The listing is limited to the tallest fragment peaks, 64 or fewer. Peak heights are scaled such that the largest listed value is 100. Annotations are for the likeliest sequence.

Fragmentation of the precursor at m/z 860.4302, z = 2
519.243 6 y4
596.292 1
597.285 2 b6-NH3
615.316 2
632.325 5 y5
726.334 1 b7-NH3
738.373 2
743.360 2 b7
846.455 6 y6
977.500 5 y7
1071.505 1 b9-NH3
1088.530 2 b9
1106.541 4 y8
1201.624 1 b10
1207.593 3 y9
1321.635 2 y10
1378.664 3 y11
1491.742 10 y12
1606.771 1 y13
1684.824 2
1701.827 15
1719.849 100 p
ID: LDIGNTEMK[+86.0368]LEENK
Confidence: highly likely, 90%
Formula: C72H122N18O28S; Mass error: +3.6 ppm; Bond coverage: 10 of 13; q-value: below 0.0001; Organism: Mus musculus; Neutral mass: 1718.846 Da; Stretches of unproven order: E11-K14

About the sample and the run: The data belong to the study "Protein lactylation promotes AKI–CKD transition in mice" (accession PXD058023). In terms of species, the sample is from Mus musculus. Conditions of this sample: material: kidney. Proteolysis was carried out with trypsin. Instrument of acquisition: timsTOF Pro. Fragment m/z values are singly charged equivalents where a charge could be assigned, and as recorded otherwise.